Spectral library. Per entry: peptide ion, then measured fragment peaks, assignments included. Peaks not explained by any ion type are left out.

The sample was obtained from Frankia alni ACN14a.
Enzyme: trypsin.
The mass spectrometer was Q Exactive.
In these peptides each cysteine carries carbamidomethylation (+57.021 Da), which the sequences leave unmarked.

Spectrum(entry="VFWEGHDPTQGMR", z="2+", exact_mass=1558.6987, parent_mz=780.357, mz=np.array([1313.572, 1127.492, 1109.484, 998.449, 941.427, 871.375, 804.366, 771.851, 771.358, 756.344, 731.323, 730.822, 728.350, 689.341, 671.329, 657.287, 648.776, 619.284, 592.293, 564.248, 562.270, 555.243, 510.210, 499.727, 491.238, 471.216, 439.158, 433.224, 373.151, 363.180, 334.155, 316.130, 310.115, 306.160, 288.134, 253.093, 247.144, 219.149, 195.088, 175.119, 159.092, 158.093, 120.081, 110.072]), h=np.array([11, 18, 2, 30, 10, 12, 20, 2, 2, 3, 12, 11, 5, 100, 3, 23, 12, 2, 3, 5, 3, 5, 2, 10, 2, 5, 4, 7, 3, 5, 6, 5, 7, 4, 2, 5, 13, 22, 4, 14, 45, 2, 13, 5]), annotation=["y11", "y10", "y10-H2O", "y9", "y8", "b7", "y7", "precursor-NH3++", "precursor-H2O++", "b6", "y12++ isotope", "y12++", "a6", "y6", "y6-H2O", "y11++", "y11-NH3++", "b5", "y5", "y10++", "b4", "y10-H2O++", "int. WEGH", "y9++", "y4", "y8++", "int. EGHD", "b3", "int. WEG", "y3", "int. FW", "int. WE", "int. GHD", "y2", "int. WE-CO", "int. HD", "b2", "a2", "int. GH", "y1", "W immonium", "y1-NH3", "F immonium", "H immonium"])
Reliability: 99%

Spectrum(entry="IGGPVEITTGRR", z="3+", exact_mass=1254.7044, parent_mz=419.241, mz=np.array([832.457, 815.440, 686.393, 590.339, 573.313, 571.817, 563.307, 562.811, 543.306, 534.298, 514.795, 506.282, 489.287, 472.260, 466.270, 416.736, 352.214, 343.532, 326.172, 311.171, 254.148, 229.119, 228.136, 215.139, 212.103, 201.123, 197.128, 187.145, 175.119, 171.113, 169.133, 158.093, 155.081, 143.118, 127.087, 112.087, 102.056]), h=np.array([4, 7, 6, 6, 8, 100, 4, 4, 24, 2, 14, 3, 2, 2, 12, 9, 8, 4, 3, 3, 3, 2, 2, 3, 8, 15, 5, 3, 34, 15, 10, 2, 6, 15, 4, 5, 2]), annotation=["y7", "y7-NH3", "y6-NH3", "y5", "y5-NH3", "y11++", "y11-NH3++", "y11-H2O++", "y10++", "y10-H2O++", "y9++", "y9-NH3++", "y4", "y4-NH3", "y8++", "y7++", "y6++", "y9+++", "int. PVE", "int. GGPV", "int. GPV", "int. VE", "b3", "int. IT", "int. GGP", "int. VE-CO", "int. PV", "int. IT-CO", "y1", "b2", "int. PV-CO", "y1-NH3", "int. GP", "a2", "int. GP-CO", "R-NH3 immonium", "E immonium"])
Reliability: 99%